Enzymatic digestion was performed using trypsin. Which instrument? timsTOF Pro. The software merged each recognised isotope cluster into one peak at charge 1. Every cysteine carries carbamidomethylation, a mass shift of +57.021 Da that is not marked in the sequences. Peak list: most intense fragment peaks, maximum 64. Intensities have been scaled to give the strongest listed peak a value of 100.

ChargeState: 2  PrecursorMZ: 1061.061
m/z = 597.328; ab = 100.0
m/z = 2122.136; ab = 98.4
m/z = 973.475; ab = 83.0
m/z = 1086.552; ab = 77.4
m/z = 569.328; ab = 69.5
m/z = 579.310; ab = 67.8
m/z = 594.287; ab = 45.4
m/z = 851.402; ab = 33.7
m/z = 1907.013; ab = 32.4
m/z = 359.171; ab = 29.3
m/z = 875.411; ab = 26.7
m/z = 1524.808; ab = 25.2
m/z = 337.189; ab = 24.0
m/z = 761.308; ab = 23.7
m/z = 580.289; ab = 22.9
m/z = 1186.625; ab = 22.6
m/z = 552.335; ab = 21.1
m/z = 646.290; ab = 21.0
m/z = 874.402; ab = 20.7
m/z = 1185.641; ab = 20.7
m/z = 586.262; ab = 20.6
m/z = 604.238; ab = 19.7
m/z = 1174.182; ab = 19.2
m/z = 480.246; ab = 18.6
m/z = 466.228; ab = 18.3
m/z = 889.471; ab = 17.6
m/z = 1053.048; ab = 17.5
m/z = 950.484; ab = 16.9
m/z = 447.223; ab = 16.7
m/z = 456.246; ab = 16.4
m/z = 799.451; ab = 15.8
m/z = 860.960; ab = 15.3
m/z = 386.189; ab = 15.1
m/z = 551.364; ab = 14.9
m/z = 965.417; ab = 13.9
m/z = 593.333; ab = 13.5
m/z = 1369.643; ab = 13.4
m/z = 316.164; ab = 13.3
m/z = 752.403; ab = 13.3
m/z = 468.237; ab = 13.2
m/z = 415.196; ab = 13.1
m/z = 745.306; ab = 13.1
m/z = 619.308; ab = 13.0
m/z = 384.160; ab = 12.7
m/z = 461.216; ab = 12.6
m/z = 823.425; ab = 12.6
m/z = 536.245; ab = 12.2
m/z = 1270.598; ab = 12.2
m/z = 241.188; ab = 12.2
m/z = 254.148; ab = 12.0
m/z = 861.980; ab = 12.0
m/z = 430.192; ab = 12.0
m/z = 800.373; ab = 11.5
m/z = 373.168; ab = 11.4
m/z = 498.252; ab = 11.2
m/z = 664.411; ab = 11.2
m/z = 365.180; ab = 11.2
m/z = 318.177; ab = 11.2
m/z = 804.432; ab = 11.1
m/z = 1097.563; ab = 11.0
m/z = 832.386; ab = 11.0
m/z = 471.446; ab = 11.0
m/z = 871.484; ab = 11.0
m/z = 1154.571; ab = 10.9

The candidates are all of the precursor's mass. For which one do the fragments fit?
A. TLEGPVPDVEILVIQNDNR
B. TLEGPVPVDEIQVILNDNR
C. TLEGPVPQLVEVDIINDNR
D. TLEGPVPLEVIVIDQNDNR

Candidate D.

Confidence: very strong, 99%
Peak identities: internal GPV 254.148, internal VIDQ 456.246, b5-H2O 480.246, b5 498.252, a6 569.328, b6-H2O 579.310, b6 597.328, y5 646.290, y6 761.308, y15(2+) 860.960, y7 874.402, y16(2+) 889.471, y8 973.475, y9 1086.552, y10 1185.641, y13 1524.808, y17 1907.013